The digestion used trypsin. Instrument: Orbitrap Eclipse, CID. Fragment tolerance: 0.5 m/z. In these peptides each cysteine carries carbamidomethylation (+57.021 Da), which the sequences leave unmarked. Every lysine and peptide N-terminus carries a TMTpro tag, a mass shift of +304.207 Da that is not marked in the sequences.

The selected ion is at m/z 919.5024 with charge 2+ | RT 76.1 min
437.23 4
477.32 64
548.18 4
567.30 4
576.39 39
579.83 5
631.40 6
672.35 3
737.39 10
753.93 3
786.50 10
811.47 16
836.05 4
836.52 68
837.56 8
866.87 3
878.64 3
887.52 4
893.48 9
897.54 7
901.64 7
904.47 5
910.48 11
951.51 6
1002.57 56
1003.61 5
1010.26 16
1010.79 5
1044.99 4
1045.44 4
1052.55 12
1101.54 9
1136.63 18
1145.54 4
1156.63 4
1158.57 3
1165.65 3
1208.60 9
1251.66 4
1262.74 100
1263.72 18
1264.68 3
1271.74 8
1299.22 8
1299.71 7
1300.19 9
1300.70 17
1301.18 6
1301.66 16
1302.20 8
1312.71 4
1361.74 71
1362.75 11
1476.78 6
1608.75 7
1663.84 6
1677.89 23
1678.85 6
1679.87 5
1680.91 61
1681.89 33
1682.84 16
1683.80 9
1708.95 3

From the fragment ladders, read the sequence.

The precursor m/z of 919.5024 at charge 2+ translates to a neutral mass of 1836.990 Da.

In the y series, reading runs from the C-terminus and begins at water plus a proton (19.018):
y? 567.30: +548.28 = a gap, not read here
y? 737.39: +170.09 = a gap that fits A + V, or G + L/I (order open)
y? 836.52: +99.13 = V
y? 951.51: +114.99 = D
y? 1052.55: +101.04 = T
y? 1165.65: +113.10 = L/I
y? 1262.74: +97.09 = P
y? 1361.74: +99.00 = V
y? 1476.78: +115.04 = D
From the final y ion to the full peptide (MH+): 361.22 = G with the terminal +304.21

b fragments, read from the N-terminus, starting with one proton (1.007):
b2 477.32: +476.31 = a gap that fits A + T, or D + G, after taking off the terminal +304.21 (order open)
b3 576.39: +99.07 = V
b5 786.50: +210.11 = a gap that fits L/I + P (order open)
b6 887.52: +101.02 = T
b7 1002.57: +115.05 = D
b8 1101.54: +98.97 = V
b9 1158.57: +57.03 = G
b10 1271.74: +113.17 = L/I
b? 1663.84: +392.10 = a gap, not read here
Gap between the last b ion and the whole peptide (MH+, less water): 156.15 = R

Putting the steps together: GDVPLTDVGL{392.10}R. This is not a full sequence. L = Leu or Ile.

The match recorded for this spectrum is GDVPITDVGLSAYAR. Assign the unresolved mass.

The gap of 392.10 is SAYA, calculated 392.170.
The whole peptide comes to 1836.991 Da, against 1836.990 measured.

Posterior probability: 99%
Peak annotations: 477.32 [b2], 567.30 [y5], 576.39 [b3], 672.35 [y13-H2O^2], 737.39 [y7], 786.50 [b5], 836.52 [y8], 837.56 [y8 isotope], 887.52 [b6], 910.48 [precursor-H2O^2], 951.51 [y9], 1002.57 [b7], 1003.61 [b7 isotope], 1052.55 [y10], 1101.54 [b8], 1158.57 [b9], 1165.65 [y11], 1262.74 [y12], 1263.72 [y12 isotope], 1271.74 [b10], 1361.74 [y13], 1362.75 [y13 isotope], 1476.78 [y14], 1663.84 [b14]